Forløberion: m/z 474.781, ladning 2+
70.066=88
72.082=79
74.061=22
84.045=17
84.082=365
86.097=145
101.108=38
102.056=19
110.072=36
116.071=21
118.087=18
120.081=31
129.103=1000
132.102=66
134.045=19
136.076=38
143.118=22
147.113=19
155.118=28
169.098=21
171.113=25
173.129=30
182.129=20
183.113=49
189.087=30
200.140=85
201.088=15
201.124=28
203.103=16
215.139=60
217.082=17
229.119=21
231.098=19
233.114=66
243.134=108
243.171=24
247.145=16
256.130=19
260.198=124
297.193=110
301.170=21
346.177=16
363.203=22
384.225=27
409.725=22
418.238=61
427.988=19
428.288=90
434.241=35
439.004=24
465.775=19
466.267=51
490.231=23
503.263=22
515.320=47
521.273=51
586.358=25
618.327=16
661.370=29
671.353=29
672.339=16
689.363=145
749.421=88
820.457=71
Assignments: 70.066 [Imm-P] | 84.082 [Imm-K-NH3] | 86.097 [Imm-L/I] | 101.108 [a1] | 132.102 [y1] | 136.076 [Imm-Y] | 182.129 [b2-H2O] | 183.113 [b2-NH3] | 200.140 [b2] | 243.171 [y2-NH3] | 256.130 [int. ASP] | 260.198 [y2] | 297.193 [int. PAK] | 346.177 [b3-NH3] | 363.203 [b3] | 384.225 [int. SPAK] | 428.288 [y4] | 434.241 [b4] | 465.775 [prec-H2O++] | 466.267 [prec-NH3++] | 503.263 [b5-H2O] | 515.320 [y5] | 521.273 [b5] | 586.358 [y6] | 618.327 [b6] | 661.370 [a7] | 671.353 [b7-H2O] | 672.339 [b7-NH3] | 689.363 [b7] | 749.421 [y7] | 820.457 [y8]
Proposed peptide: KAYASPAKL [99%]
Modifications: none
Monoisotopic mass: 947.5440 Da
Share of listed intensity explained: 50%
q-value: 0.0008
Species: Homo sapiens

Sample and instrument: The sample was taken from Homo sapiens. Sample conditions: strain: HAP1; material: cultured cells; extract: HLA class I immunopeptides (W6/32 immunoprecipitation). Enzyme field: none; sample not digested. Spectra were recorded on Q Exactive HF using HCD fragmentation.